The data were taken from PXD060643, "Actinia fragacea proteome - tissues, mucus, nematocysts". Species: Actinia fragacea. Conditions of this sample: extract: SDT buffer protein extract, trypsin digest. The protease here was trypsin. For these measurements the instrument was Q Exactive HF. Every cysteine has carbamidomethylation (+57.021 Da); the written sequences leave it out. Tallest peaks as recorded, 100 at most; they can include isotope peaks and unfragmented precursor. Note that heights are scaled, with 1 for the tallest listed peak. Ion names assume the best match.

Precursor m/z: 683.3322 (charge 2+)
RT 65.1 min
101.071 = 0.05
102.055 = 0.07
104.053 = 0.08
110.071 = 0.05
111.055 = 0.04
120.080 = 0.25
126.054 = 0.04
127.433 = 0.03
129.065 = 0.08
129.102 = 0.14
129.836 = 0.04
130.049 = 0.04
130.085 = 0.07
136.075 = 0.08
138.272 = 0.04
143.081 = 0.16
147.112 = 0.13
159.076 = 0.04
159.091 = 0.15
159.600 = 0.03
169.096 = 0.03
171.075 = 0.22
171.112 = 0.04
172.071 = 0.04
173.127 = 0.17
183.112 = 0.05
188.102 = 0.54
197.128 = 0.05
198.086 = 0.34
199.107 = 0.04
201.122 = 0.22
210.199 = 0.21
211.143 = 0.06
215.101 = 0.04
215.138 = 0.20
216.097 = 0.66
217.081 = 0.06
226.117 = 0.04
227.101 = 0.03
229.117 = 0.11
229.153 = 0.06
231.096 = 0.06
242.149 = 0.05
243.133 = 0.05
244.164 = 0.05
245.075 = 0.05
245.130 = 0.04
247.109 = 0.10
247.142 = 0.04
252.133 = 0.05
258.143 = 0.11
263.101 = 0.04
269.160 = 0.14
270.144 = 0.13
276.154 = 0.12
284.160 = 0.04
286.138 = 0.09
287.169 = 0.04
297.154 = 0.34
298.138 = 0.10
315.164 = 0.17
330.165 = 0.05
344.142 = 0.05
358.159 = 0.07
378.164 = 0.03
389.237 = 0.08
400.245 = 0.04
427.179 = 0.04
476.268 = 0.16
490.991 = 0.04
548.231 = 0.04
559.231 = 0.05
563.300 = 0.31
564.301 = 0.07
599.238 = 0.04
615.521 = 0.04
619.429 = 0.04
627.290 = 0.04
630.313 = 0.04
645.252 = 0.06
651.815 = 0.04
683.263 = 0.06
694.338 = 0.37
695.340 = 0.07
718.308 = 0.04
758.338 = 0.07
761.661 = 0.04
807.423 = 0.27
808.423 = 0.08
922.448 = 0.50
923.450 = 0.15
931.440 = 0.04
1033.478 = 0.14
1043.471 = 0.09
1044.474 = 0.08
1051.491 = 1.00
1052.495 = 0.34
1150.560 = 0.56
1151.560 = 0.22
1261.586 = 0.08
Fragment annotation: 147.112 is y1; 276.154 is y2; 389.237 is y3; 476.268 is y4; 563.300 is y5; 694.338 is y6; 807.423 is y7; 922.448 is y8; 1051.491 is y9; 1150.560 is y10; 216.097 is b2; 315.164 is b3; 559.231 is b5; 129.102 is y1-H2O; 130.085 is y1-NH3; 258.143 is y2-H2O; 1033.478 is y9-H2O; 198.086 is b2-H2O; 297.154 is b3-H2O; 298.138 is b3-NH3; 427.179 is b4-NH3; 188.102 is a2; 287.169 is a3; 173.127 is TV-CO internal; 183.112 is TV-H2O internal; 201.122 is TV internal; 215.138 is LE-CO internal; 217.081 is ED-CO internal; 229.117 is VE internal; 243.133 is LE internal; 245.075 is ED internal; 245.130 is IM internal; 330.165 is TVE internal; 344.142 is VED internal; 358.159 is EDI internal; 102.055 is immonium E; 104.053 is immonium M; 564.301 is y5 iso1; 695.340 is y6 iso1; 808.423 is y7 iso1; 923.450 is y8 iso1; 1052.495 is y9 iso1; 1151.560 is y10 iso1
Proposed peptide: NTVEDIMSSLEK (99%)
Modified residues: none
Chemical formula: C56H96N14O23S
Calculated monoisotopic mass: 1364.6493 Da
Precursor error: +0.4 ppm
Share of listed intensity explained: 70%
Bonds covered: 10 of 11
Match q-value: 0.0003
Observed mass: 1364.650 Da